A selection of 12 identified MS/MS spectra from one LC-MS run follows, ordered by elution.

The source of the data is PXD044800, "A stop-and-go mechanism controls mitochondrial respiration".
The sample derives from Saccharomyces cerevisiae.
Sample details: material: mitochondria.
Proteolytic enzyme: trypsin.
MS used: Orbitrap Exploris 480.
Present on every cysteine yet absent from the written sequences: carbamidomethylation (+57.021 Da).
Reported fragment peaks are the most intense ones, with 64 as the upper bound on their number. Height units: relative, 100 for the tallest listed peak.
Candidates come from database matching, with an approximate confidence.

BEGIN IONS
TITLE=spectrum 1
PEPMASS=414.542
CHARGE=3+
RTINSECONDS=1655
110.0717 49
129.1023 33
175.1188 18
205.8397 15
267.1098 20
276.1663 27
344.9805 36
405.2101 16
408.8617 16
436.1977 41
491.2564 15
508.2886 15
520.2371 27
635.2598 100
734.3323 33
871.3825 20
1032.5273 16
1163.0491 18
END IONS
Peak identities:
mz,ion
175.1188,y1 +R
276.1663,y2 +T
405.2101,y3 +E
520.2371,y4 +D
635.2598,y5 +D
734.3323,y6 +V
871.3825,y7 +H
436.1977,y7 2+
508.2886,b4
491.2564,b4-NH3
408.8617,parent-NH3 3+
267.1098,internal-EH
110.0717,immonium H
Possible peptides:
1. KIEHVDDETR, high, 99%
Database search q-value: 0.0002
From protein: Peroxisomal membrane protein PEX13 (PEX13, P80667)
Protein's organism: Saccharomyces cerevisiae
Order taken from the database: K1-E3

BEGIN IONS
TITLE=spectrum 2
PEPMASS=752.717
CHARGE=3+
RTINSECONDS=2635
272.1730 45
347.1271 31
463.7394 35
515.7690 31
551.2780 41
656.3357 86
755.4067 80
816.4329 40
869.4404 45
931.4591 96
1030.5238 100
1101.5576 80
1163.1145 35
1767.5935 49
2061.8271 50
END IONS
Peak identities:
mz,ion
272.1730,y2 +PR
816.4329,y7
931.4591,y8 +D
1030.5238,y9 +V
515.7690,y9 2+
1101.5576,y10 +A
551.2780,y10 2+
656.3357,b6
755.4067,b7 +V
869.4404,b8 +N
463.7394,b9 2+ +G
Possible peptides:
1. REPTTAVNGTQAVDNNTSKPR, fairly high, 90%
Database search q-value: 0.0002
From protein: Cytochrome oxidase assembly protein SHY1 (SHY1, P53266)
Protein's organism: Saccharomyces cerevisiae
Order taken from the database: R1-A6, T10-Q11, N15-K19, P20-R21

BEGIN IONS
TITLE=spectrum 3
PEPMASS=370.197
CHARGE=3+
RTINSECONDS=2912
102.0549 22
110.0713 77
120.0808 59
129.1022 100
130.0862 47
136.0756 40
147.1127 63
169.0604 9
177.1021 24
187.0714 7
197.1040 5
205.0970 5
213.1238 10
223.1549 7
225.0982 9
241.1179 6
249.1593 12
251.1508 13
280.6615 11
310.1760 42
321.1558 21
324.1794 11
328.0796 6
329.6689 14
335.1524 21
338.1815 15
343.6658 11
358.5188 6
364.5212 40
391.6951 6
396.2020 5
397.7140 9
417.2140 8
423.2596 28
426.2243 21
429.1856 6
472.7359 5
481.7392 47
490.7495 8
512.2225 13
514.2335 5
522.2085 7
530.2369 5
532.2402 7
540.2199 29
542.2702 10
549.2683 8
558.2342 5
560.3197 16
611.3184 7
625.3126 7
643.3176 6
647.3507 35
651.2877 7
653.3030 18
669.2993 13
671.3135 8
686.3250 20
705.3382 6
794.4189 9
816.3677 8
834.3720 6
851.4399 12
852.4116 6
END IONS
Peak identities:
mz,ion
147.1127,y1 +K
310.1760,y2 +Y
423.2596,y3 +L
560.3197,y4 +H
280.6615,y4 2+
647.3507,y5 +S
324.1794,y5 2+
794.4189,y6 +F
397.7140,y6 2+
851.4399,y7 +G
426.2243,y7 2+
490.7495,y8 2+ +E
549.2683,b5
686.3250,b6 +H
343.6658,b6 2+
481.7392,b8 2+ +LY
129.1022,y1-H2O
130.0862,y1-NH3
417.2140,y7-H2O 2+
241.1179,b2-NH3
532.2402,b5-NH3
669.2993,b6-NH3
335.1524,b6-NH3 2+
391.6951,b7-NH3 2+
472.7359,b8-H2O 2+
364.5212,parent-NH3 3+
169.0604,internal-EG-H2O
177.1021,internal-GF-CO
187.0714,internal-EG
197.1040,internal-SH-CO
205.0970,internal-GF
223.1549,internal-HL-CO
225.0982,internal-SH
251.1508,internal-HL
338.1815,internal-SHL
429.1856,internal-GFSH
102.0549,immonium E
110.0713,immonium H
120.0808,immonium F
136.0756,immonium Y
Possible peptides:
1. KEGFSHLYK, high, 99%
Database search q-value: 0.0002
From protein: Mitochondrial 2-oxodicarboxylate carrier 1 (ODC1, Q03028)
Protein's organism: Saccharomyces cerevisiae
Order taken from the database: none

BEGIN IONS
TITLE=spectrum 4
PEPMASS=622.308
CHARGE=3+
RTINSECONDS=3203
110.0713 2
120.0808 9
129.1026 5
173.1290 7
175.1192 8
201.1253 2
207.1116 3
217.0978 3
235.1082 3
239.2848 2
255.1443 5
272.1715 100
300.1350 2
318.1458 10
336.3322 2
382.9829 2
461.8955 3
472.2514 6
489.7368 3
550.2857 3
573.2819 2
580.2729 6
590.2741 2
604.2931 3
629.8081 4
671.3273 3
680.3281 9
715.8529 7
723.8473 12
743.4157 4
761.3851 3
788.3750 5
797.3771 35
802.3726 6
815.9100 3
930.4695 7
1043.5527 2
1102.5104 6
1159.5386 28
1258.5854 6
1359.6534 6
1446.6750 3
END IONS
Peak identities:
mz,ion
175.1192,y1 +R
272.1715,y2 +P
743.4157,y6
715.8529,y14 2+
815.9100,y16 2+ +TV
235.1082,b2 +FS
797.3771,b16 2+
255.1443,y2-NH3
217.0978,b2-H2O
318.1458,b3-H2O
788.3750,b16-H2O 2+
207.1116,a2
173.1290,internal-TV-CO
201.1253,internal-TV
472.2514,internal-DTVR
120.0808,immonium F
Possible peptides:
1. FSTVGGDKGSADTVRDPR, fairly high, 90%
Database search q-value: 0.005
From protein: Peroxisomal catalase A (CTA1, P15202)
Protein's organism: Saccharomyces cerevisiae
Order taken from the database: F1-S2, T3-V4, G5-D12, T13-D16

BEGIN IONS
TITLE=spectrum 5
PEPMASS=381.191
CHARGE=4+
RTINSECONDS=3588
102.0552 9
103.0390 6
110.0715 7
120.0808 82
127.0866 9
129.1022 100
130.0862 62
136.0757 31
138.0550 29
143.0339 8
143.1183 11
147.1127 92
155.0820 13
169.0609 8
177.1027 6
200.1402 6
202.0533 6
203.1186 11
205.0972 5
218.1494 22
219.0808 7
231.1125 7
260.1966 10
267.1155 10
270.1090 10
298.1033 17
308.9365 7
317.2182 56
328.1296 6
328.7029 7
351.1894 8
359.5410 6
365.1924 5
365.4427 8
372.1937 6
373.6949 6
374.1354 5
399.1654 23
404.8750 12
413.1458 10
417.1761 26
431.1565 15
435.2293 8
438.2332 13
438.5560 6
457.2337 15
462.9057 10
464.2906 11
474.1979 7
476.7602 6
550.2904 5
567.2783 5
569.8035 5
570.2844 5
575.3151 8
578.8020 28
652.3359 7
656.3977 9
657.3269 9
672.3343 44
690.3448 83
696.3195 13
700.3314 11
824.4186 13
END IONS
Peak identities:
mz,ion
147.1127,y1 +K
218.1494,y2 +A
438.2332,y4 +GY
567.2783,y5 +E
696.3195,y6 +E
824.4186,y7 +K
476.7602,y8 2+ +K
550.2904,y9 2+ +F
578.8020,y10 2+ +G
652.3359,y11 2+ +F
435.2293,y11 3+
219.0808,b2 +AM(+15.99)
129.1022,y1-H2O
130.0862,y1-NH3
200.1402,y2-H2O
569.8035,y10-H2O 2+
570.2844,y10-NH3 2+
155.0820,b2-CH4SO
365.1924,parent-CH4SO 4+
102.0552,immonium E
120.0808,immonium F
136.0757,immonium Y
365.4427,parent-CH4SO 4+ isotope
Possible peptides:
1. AM(+15.99)FGFKKEEGYAK, high, 99%
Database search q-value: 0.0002
From protein: ADP,ATP carrier protein 2 (PET9, P18239)
Protein's organism: Saccharomyces cerevisiae
Order taken from the database: A1-M2, G10-Y11

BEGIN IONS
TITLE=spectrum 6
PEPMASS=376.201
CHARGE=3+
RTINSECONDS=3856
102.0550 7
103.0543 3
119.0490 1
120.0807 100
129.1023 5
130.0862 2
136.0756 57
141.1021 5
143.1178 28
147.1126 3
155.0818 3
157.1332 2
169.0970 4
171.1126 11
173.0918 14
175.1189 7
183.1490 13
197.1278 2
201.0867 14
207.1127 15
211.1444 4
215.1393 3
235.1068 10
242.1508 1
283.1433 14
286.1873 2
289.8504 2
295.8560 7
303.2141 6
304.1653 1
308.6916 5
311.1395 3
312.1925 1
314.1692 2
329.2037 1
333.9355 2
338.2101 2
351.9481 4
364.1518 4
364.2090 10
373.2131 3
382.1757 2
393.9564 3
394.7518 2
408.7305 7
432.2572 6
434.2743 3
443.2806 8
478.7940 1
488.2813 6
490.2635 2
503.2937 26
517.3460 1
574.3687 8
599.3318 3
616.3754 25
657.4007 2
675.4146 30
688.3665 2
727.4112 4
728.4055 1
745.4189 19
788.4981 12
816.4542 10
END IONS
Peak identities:
mz,ion
147.1126,y1 +K
303.2141,y2 +R
432.2572,y3 +E
503.2937,y4 +A
616.3754,y5 +L
308.6916,y5 2+
745.4189,y6 +E
373.2131,y6 2+
816.4542,y7 +A
408.7305,y7 2+
490.2635,y8 2+ +Y
311.1395,b2 +FY
382.1757,b3 +A
129.1023,y1-H2O
130.0862,y1-NH3
286.1873,y2-NH3
727.4112,y6-H2O
364.2090,y6-H2O 2+
283.1433,a2
173.0918,internal-AE-CO
201.0867,internal-AE
207.1127,internal-YA-CO
235.1068,internal-YA
314.1692,internal-AEL
364.1518,internal-YAE
102.0550,immonium E
120.0807,immonium F
136.0756,immonium Y
Possible peptides:
1. FYAELAERK, high, 99%
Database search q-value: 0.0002
From protein: Cytochrome c oxidase subunit 9, mitochondrial (COX9, P07255)
Protein's organism: Saccharomyces cerevisiae
Order taken from the database: none

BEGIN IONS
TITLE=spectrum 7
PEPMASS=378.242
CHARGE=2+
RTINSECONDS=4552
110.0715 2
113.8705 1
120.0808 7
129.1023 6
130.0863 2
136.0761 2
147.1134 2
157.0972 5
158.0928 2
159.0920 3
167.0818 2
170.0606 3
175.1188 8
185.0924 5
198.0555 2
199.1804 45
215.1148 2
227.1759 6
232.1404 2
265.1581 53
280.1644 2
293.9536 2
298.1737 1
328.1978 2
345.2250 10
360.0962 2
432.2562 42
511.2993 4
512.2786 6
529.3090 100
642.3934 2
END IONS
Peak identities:
mz,ion
175.1188,y1 +R
232.1404,y2 +G
345.2250,y3 +L
432.2562,y4 +S
529.3090,y5 +P
265.1581,y5 2+
642.3934,y6 +L
227.1759,b2 +LL
158.0928,y1-NH3
215.1148,y2-NH3
328.1978,y3-NH3
511.2993,y5-H2O
512.2786,y5-NH3
199.1804,a2
157.0972,internal-PS-CO
167.0818,internal-PS-H2O
185.0924,internal-PS
280.1644,internal-LPS-H2O
298.1737,internal-LPS
Possible peptides:
1. LLPSLGR, high, 99%
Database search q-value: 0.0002
From protein: Cytochrome c peroxidase, mitochondrial (CCP1, P00431)
Protein's organism: Saccharomyces cerevisiae
Order taken from the database: none

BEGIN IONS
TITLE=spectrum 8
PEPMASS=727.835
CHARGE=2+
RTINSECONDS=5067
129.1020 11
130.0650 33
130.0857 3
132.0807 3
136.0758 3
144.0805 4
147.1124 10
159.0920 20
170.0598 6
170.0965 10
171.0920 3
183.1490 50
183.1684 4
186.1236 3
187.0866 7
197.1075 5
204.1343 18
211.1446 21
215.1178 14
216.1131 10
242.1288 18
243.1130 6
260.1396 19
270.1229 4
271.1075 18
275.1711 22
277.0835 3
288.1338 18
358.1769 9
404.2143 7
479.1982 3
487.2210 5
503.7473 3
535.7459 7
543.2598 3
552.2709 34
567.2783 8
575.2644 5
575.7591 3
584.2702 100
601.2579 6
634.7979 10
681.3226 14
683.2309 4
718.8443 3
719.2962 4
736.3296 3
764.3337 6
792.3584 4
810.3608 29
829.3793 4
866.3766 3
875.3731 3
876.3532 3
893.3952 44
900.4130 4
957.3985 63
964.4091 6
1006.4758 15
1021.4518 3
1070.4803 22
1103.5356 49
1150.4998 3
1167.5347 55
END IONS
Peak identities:
mz,ion
147.1124,y1 +K
204.1343,y2 +G
275.1711,y3 +A
404.2143,y4 +E
567.2783,y5 +Y
681.3226,y6 +N
810.3608,y7 +E
957.3985,y8 +M(+15.99)
479.1982,y8 2+
1070.4803,y9 +I
535.7459,y9 2+
1167.5347,y10 +P
584.2702,y10 2+
634.7979,y11 2+ +T
288.1338,b2 +WT
129.1020,y1-H2O
130.0857,y1-NH3
186.1236,y2-H2O
792.3584,y7-H2O
893.3952,y8-CH4SO
503.7473,y9-CH4SO 2+
1103.5356,y10-CH4SO
1150.4998,y10-NH3
552.2709,y10-CH4SO 2+
575.2644,y10-H2O 2+
575.7591,y10-NH3 2+
270.1229,b2-H2O
260.1396,a2
183.1490,internal-PI-CO
211.1446,internal-PI
277.0835,internal-M(+15.99)E
358.1769,internal-PIM(+15.99)
487.2210,internal-PIM(+15.99)E
764.3337,internal-PIM(+15.99)ENY
136.0758,immonium Y
159.0920,immonium W
Possible peptides:
1. WTPIM(+15.99)ENYEAGK, high, 99%
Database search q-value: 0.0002
From protein: Alanine--glyoxylate aminotransferase 1 (AGX1, P43567)
Protein's organism: Saccharomyces cerevisiae
Order taken from the database: none

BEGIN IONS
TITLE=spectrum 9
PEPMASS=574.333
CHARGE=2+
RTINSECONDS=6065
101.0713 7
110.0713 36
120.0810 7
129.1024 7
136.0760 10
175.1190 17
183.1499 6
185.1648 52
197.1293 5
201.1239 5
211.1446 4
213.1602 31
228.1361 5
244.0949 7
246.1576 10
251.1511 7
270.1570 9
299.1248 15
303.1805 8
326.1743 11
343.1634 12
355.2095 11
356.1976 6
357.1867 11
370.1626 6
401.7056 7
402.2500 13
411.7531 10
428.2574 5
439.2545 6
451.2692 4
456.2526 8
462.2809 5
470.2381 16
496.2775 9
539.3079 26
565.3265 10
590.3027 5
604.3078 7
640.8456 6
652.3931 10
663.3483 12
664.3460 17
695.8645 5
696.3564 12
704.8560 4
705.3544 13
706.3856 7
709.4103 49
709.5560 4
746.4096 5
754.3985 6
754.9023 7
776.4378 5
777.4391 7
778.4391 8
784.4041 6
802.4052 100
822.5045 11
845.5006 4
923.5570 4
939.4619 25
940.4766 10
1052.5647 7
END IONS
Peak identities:
mz,ion
175.1190,y1 +R
303.1805,y2 +Q
402.2500,y3 +V
539.3079,y4 +H
652.3931,y5 +L
709.4103,y6 +G
355.2095,y6 2+
822.5045,y7 +L
411.7531,y7 2+
923.5570,y8 +T
462.2809,y8 2+
326.1743,b3 +(-17.03)-QLT
439.2545,b4 +L
496.2775,b5 +G
746.4096,b7 +LH
845.5006,b8 +V
197.1293,a2
565.3265,parent-H2O 2+
101.0713,immonium Q
110.0713,immonium H
Possible peptides:
1. (-17.03)-QLTLGLHVQR, high, 99%
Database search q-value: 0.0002
From protein: Large ribosomal subunit protein mL60 (MRPL31, P14063)
Protein's organism: Saccharomyces cerevisiae
Order taken from the database: Q1-L2

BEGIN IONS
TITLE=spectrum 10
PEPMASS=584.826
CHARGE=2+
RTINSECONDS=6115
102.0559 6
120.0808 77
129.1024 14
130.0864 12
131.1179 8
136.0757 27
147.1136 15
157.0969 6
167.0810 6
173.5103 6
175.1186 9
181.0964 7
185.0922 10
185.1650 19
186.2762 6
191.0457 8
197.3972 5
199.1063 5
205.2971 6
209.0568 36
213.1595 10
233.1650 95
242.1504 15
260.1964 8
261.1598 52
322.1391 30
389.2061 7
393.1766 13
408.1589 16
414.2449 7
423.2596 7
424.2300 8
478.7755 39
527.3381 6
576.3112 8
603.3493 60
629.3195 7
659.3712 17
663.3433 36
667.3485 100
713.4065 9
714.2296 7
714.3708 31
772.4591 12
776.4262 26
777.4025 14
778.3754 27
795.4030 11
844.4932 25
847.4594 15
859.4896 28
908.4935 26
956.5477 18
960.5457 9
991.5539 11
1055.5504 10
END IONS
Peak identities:
mz,ion
147.1136,y1 +K
260.1964,y2 +L
423.2596,y3 +Y
667.3485,y5 +PM(+15.99)
795.4030,y6 +Q
908.4935,y7 +I
1055.5504,y8 +F
261.1598,b2 +LF
129.1024,y1-H2O
130.0864,y1-NH3
603.3493,y5-CH4SO
778.3754,y6-NH3
844.4932,y7-CH4SO
991.5539,y8-CH4SO
233.1650,a2
576.3112,parent-NH3 2+
242.1504,internal-IQ
408.1589,internal-PM(+15.99)Y
120.0808,immonium F
136.0757,immonium Y
Possible peptides:
1. LFIQPM(+15.99)YLK, high, 99%
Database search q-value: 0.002
From protein: Small ribosomal subunit protein mS29 (RSM23, Q01163)
Protein's organism: Saccharomyces cerevisiae
Order taken from the database: P5-M6

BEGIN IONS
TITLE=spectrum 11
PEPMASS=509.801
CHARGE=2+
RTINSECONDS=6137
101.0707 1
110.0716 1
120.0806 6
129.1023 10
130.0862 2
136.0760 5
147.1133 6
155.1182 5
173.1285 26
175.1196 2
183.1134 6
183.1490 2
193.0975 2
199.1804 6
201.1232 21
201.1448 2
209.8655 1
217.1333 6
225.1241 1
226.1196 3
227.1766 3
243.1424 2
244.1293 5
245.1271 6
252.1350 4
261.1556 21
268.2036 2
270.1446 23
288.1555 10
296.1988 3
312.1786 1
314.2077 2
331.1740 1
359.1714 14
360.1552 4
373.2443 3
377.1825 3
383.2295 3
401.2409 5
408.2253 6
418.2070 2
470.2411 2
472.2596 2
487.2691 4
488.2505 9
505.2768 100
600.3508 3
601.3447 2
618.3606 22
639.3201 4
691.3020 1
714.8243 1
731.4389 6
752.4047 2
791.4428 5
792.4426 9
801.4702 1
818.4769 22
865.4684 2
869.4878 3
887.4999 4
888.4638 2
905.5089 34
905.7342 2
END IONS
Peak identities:
mz,ion
147.1133,y1 +K
261.1556,y2 +N
408.2253,y3 +F
505.2768,y4 +P
618.3606,y5 +L
731.4389,y6 +L
818.4769,y7 +S
905.5089,y8 +S
201.1232,b2 +IS
288.1555,b3 +S
401.2409,b4 +L
129.1023,y1-H2O
130.0862,y1-NH3
244.1293,y2-NH3
487.2691,y4-H2O
488.2505,y4-NH3
887.4999,y8-H2O
183.1134,b2-H2O
270.1446,b3-H2O
383.2295,b4-H2O
173.1285,a2
373.2443,a4
199.1804,internal-LL-CO
217.1333,internal-PF-CO
227.1766,internal-LL
245.1271,internal-PF
296.1988,internal-SLL-H2O
314.2077,internal-SLL
359.1714,internal-PFN
120.0806,immonium F
Possible peptides:
1. ISSLLPFNK, high, 99%
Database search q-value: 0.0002
From protein: Mitochondrial import inner membrane translocase subunit TIM54 (TIM54, P47045)
Protein's organism: Saccharomyces cerevisiae
Order taken from the database: none

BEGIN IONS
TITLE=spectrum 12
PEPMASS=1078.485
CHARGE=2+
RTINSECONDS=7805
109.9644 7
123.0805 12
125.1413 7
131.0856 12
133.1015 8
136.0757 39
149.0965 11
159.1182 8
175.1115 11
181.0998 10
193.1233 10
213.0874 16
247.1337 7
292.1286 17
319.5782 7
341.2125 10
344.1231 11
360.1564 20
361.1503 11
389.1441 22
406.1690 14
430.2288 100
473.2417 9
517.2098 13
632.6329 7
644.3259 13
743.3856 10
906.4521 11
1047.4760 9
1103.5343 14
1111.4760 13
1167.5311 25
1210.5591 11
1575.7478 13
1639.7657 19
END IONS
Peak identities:
mz,ion
430.2288,y4
644.3259,y6 +DV
743.3856,y7 +V
906.4521,y8 +Y
1167.5311,y10 +NM(+15.99)
1639.7657,y14
389.1441,b3 +(-17.03)-QNY
517.2098,b4 +Q
1103.5343,y10-CH4SO
361.1503,a3
213.0874,internal-PD
292.1286,internal-YQ
360.1564,internal-PDF
406.1690,internal-NYQ
473.2417,internal-PDFI
136.0757,immonium Y
Possible peptides:
1. (-17.03)-QNYQPDFINM(+15.99)YVDVPGEK, fairly high, 90%
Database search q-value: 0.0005
From protein: Mitochondrial import inner membrane translocase subunit TIM21 (TIM21, P53220)
Protein's organism: Saccharomyces cerevisiae
Order taken from the database: Q1-Y3, P5-I8, N9-M10, D13-V14, P15-K18